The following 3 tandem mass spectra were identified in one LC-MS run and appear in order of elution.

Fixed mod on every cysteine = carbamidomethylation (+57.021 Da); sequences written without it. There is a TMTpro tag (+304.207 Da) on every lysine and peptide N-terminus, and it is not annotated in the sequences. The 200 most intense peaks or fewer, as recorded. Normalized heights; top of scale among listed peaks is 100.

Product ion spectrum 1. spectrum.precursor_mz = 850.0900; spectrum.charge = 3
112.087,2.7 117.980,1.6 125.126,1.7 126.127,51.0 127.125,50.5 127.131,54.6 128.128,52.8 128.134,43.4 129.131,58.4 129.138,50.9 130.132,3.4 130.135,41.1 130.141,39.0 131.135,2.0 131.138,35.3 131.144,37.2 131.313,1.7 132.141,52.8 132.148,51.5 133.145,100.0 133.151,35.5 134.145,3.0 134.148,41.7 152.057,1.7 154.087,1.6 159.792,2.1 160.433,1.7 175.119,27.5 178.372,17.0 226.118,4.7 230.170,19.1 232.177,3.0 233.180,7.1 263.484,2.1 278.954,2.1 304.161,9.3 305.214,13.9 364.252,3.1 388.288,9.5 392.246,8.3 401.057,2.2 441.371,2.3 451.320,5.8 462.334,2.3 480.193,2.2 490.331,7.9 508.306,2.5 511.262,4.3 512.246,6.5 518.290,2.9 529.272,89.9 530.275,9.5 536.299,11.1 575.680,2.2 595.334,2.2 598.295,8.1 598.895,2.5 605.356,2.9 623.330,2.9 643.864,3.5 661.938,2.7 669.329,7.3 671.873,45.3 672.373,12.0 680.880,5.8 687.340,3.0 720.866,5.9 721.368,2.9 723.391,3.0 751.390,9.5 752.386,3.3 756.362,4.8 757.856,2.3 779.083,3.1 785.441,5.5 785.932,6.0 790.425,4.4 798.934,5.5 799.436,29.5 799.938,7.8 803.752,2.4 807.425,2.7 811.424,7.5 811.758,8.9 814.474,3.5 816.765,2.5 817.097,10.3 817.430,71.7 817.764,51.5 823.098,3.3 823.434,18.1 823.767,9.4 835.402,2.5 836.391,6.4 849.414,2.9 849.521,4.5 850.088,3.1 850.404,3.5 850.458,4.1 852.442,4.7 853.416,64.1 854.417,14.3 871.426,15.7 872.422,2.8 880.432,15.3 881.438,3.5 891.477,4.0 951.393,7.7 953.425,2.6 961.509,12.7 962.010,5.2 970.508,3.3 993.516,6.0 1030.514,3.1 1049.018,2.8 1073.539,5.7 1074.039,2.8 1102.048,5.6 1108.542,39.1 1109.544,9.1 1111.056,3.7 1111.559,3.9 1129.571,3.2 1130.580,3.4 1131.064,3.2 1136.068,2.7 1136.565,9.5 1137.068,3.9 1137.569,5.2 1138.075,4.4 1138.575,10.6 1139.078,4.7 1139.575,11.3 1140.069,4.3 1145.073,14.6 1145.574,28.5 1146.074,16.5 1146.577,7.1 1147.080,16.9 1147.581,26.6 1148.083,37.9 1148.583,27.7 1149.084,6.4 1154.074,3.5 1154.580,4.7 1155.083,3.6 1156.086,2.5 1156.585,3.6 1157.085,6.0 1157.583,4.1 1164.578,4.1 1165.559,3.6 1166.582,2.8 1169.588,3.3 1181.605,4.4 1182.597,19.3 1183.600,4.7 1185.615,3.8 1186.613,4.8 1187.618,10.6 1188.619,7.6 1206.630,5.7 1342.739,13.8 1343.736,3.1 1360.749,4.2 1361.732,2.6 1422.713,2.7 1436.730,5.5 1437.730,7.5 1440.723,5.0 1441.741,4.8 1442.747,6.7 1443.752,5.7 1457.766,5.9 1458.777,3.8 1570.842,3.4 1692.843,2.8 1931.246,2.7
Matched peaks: 133.145 is tag reporter, 529.272 is y4, 817.430 is precursor-98(3+), 853.416 is y8-98, 129.131 is tag reporter, 127.131 is tag reporter, 128.128 is tag reporter, 132.141 is tag reporter, 132.148 is tag reporter, 817.764 is precursor-98(3+) iso1, 126.127 is tag reporter, 129.138 is tag reporter, 127.125 is tag reporter, 671.873 is y10-98(2+), 128.134 is tag reporter, 134.148 is tag reporter, 130.135 is tag reporter, 1108.542 is b8, 130.141 is tag reporter, 131.144 is tag reporter, 133.151 is tag reporter, 131.138 is tag reporter, 799.436 is b10(2+), 175.119 is y1, 880.432 is b6, 854.417 is y8-98 iso1, 305.214 is tag ion, 1342.739 is y10-98, 961.509 is b14-98(2+), 672.373 is y10-98(2+) iso1, 1139.575 is b17-98(2+) iso2, 536.299 is b3, 1138.575 is b17-98(2+), 751.390 is b5, 530.275 is y4 iso1, 304.161 is y2, 1109.544 is b8 iso1, 392.246 is b1, 598.295 is y5-98, 490.331 is GK internal, 799.938 is b10(2+) iso1, 951.393 is y8, 669.329 is y6-98, 512.246 is y4-17, 785.932 is y12-98(2+), 993.516 is b7, 720.866 is y10(2+), 1457.766 is y11-98, 1137.569 is a9, 962.010 is b14-98(2+) iso1, 1440.723 is y10, 756.362 is y7-98, 1139.078 is b17-98(2+) iso1, 852.442 is a6, 226.118 is PQ internal, 790.425 is b10-18(2+), 511.262 is y4-18, 1140.069 is b17-98(2+) iso3, 891.477 is b12(2+), 1458.777 is y11-98 iso1, 1165.559 is b9, 881.438 is b6 iso1, 1570.842 is y12-98, 130.132 is tag reporter, 1343.736 is y10-98 iso1, 364.252 is a1, 850.088 is precursor(3+), 134.145 is tag reporter, 723.391 is a5, 518.290 is b3-18, 623.330 is b4, 605.356 is DGK internal, 721.368 is y10(2+) iso1, 1422.713 is y10-18, 112.087 is R-17 immonium, 508.306 is a3, 462.334 is GK-28 internal, 595.334 is a4, 131.135 is tag reporter
Matches:
* SGSSQELDGKPSAS[Phospho]PQER, probability 0.99

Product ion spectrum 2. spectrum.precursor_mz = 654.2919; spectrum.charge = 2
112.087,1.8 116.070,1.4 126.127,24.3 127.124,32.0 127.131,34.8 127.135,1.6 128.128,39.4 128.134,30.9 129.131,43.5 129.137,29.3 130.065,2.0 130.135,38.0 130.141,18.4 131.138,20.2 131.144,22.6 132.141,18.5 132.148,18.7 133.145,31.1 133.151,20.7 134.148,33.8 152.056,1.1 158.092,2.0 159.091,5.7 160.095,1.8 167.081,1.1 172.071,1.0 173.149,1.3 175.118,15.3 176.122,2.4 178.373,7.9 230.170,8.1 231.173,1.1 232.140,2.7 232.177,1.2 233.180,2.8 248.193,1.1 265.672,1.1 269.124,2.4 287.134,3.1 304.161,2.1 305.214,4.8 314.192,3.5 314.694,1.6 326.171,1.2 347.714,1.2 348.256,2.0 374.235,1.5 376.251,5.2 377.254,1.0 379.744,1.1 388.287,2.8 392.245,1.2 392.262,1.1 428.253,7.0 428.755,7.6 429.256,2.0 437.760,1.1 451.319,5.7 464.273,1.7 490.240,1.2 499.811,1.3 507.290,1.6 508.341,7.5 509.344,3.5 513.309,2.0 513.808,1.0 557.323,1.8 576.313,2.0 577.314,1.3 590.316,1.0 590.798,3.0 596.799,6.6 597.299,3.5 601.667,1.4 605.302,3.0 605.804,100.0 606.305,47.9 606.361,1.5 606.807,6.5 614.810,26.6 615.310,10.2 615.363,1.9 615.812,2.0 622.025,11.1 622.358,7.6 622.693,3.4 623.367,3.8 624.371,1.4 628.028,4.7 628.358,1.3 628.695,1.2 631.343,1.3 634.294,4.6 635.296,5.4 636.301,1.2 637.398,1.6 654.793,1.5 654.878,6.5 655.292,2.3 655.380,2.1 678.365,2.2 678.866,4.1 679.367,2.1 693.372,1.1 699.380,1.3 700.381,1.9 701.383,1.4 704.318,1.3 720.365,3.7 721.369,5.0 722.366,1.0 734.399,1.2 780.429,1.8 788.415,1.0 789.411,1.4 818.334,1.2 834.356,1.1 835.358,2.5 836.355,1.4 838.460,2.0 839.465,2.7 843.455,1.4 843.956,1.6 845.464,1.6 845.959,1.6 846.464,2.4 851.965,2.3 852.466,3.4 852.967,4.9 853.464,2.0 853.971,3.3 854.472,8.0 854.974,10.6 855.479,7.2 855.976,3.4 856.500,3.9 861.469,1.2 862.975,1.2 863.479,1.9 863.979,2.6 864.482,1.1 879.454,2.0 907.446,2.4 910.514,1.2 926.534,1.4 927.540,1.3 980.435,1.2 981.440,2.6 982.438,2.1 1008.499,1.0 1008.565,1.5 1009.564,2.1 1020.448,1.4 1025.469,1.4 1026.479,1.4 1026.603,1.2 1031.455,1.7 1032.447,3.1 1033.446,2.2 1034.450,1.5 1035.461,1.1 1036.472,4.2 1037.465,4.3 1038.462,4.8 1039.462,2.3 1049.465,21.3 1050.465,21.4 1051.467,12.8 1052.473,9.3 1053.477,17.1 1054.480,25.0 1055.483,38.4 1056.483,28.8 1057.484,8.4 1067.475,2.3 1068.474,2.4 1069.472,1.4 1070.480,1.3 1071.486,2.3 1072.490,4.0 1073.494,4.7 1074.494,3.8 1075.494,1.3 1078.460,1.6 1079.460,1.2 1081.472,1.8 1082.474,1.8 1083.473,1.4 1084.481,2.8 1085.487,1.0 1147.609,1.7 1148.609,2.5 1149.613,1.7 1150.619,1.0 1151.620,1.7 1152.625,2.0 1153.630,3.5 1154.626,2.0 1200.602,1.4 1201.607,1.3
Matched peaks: 129.131 is tag reporter, 128.128 is tag reporter, 130.135 is tag reporter, 127.131 is tag reporter, 134.148 is tag reporter, 127.124 is tag reporter, 133.145 is tag reporter, 128.134 is tag reporter, 129.137 is tag reporter, 126.127 is tag reporter, 131.144 is tag reporter, 133.151 is tag reporter, 131.138 is tag reporter, 132.148 is tag reporter, 132.141 is tag reporter, 130.141 is tag reporter, 175.118 is y1, 159.091 is W immonium, 376.251 is b1, 305.214 is tag ion, 634.294 is y5, 720.365 is b5-98, 287.134 is y2-17, 605.302 is precursor-98(2+), 176.122 is y1 iso1, 304.161 is y2, 576.313 is b3-98, 158.092 is y1-17, 348.256 is a1, 160.095 is W immonium iso1, 112.087 is R-17 immonium, 127.135 is tag reporter, 507.290 is b2, 577.314 is b3-98 iso1, 490.240 is y3, 818.334 is b5, 834.356 is y7-98, 377.254 is b1 iso1
Matches:
* AMS[Phospho]GSWER, probability 0.90

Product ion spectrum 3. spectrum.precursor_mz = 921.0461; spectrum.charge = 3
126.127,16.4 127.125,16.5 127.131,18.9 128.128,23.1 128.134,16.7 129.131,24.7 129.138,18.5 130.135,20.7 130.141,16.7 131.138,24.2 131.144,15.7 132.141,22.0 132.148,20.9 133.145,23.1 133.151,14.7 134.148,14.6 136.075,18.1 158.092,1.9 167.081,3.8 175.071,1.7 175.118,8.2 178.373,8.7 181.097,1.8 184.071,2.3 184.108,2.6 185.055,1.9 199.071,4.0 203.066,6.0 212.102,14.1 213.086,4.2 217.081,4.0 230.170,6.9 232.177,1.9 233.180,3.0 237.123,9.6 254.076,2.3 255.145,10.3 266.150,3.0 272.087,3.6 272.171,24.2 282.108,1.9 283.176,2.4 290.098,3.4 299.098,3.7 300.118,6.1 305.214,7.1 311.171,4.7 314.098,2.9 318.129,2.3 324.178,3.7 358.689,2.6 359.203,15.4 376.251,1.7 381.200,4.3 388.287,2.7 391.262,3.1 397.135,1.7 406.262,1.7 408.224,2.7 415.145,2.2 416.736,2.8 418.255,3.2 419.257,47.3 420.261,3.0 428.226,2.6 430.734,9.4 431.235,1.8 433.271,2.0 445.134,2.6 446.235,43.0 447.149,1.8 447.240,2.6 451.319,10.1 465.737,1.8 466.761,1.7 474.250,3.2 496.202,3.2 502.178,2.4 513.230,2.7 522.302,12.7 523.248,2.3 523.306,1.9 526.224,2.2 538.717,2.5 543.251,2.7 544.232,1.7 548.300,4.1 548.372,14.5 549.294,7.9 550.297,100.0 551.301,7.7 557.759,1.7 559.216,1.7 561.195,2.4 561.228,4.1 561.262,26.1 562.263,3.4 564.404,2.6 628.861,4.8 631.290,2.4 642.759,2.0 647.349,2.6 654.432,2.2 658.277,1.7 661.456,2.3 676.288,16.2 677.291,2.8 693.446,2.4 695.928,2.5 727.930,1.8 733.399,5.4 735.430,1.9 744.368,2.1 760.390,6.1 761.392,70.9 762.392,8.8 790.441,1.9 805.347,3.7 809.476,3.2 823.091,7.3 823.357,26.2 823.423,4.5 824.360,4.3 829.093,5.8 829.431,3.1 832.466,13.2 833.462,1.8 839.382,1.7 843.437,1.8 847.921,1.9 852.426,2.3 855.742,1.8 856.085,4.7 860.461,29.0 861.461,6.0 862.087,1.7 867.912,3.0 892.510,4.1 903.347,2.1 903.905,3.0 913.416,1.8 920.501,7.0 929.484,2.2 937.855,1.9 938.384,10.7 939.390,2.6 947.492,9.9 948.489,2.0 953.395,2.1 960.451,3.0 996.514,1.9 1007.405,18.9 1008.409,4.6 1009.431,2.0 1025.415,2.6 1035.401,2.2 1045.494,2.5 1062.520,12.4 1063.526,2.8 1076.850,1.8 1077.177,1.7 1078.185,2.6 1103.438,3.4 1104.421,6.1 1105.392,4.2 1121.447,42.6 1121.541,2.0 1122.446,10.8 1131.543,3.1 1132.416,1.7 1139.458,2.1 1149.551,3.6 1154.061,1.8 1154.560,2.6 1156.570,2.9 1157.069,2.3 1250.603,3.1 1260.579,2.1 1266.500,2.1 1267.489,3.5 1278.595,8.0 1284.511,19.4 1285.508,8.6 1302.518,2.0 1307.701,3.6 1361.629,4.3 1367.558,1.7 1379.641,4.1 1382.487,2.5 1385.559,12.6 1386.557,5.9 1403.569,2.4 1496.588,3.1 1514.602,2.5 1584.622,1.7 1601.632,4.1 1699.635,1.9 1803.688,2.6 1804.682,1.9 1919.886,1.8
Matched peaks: 550.297 is b2, 761.392 is b4, 419.257 is b1, 446.235 is y4, 1121.447 is y10-98, 860.461 is b5, 823.357 is y7, 561.262 is y5, 129.131 is tag reporter, 131.138 is tag reporter, 272.171 is y2, 133.145 is tag reporter, 128.128 is tag reporter, 132.141 is tag reporter, 132.148 is tag reporter, 130.135 is tag reporter, 1284.511 is y11-98, 127.131 is tag reporter, 1007.405 is y9-98, 129.138 is tag reporter, 136.075 is Y immonium, 130.141 is tag reporter, 128.134 is tag reporter, 127.125 is tag reporter, 126.127 is tag reporter, 676.288 is y6, 131.144 is tag reporter, 359.203 is y3, 133.151 is tag reporter, 134.148 is tag reporter, 212.102 is PN internal, 832.466 is a5, 522.302 is a2, 1385.559 is y12-98, 1062.520 is b7, 1122.446 is y10-98 iso1, 938.384 is y8, 255.145 is y2-17, 947.492 is b6, 762.392 is b4 iso1, 1285.508 is y11-98 iso1, 175.118 is y1, 1278.595 is b9, 551.301 is b2 iso1, 305.214 is tag ion, 300.118 is SET-18 internal, 203.066 is SD internal, 861.461 is b5 iso1, 1386.557 is y12-98 iso1, 733.399 is a4, 311.171 is PNV internal, 1008.409 is y9-98 iso1, 824.360 is y7 iso1, 1361.629 is b10-18, 1105.392 is y9, 1379.641 is b10, 561.228 is y10-98(2+), 1601.632 is y14-98, 199.071 is SE-18 internal, 217.081 is SE internal, 805.347 is y7-18, 1149.551 is b8, 272.087 is SDS-18 internal, 290.098 is SDS internal, 562.263 is y5 iso1, 391.262 is a1, 1250.603 is a9, 1131.543 is b8-18, 420.261 is b1 iso1, 677.291 is y6 iso1, 1063.526 is b7 iso1, 513.230 is PNVSD internal, 543.251 is y5-18, 1803.688 is y16-98, 184.108 is PN-28 internal, 428.226 is y4-18, 447.240 is y4 iso1, 647.349 is b3, 939.390 is y8 iso1, 1045.494 is b7-17, 1382.487 is y11, 1514.602 is y13-98, 318.129 is SET internal, 929.484 is b6-18, 1260.579 is b9-18, 744.368 is b4-17, 948.489 is b6 iso1, 642.759 is y11-98(2+), 185.055 is SD-18 internal, 158.092 is y1-17, 1804.682 is y16-98 iso1, 523.306 is a2 iso1, 833.462 is a5 iso1, 843.437 is b5-17, 658.277 is y6-18, 175.071 is SS internal, 544.232 is y5-17
Matches:
* NMPNVSDSETYNS[Phospho]DFDDSSPR, probability 0.99

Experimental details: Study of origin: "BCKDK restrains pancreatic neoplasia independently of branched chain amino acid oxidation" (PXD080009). Sample species: Mus musculus. Recorded for this sample: material: pancreas tissue; extract: phosphopeptide enrichment (Fe-NTA). Proteolysis: trypsin. Precursors were fragmented using HCD; instrument: Orbitrap Fusion Lumos.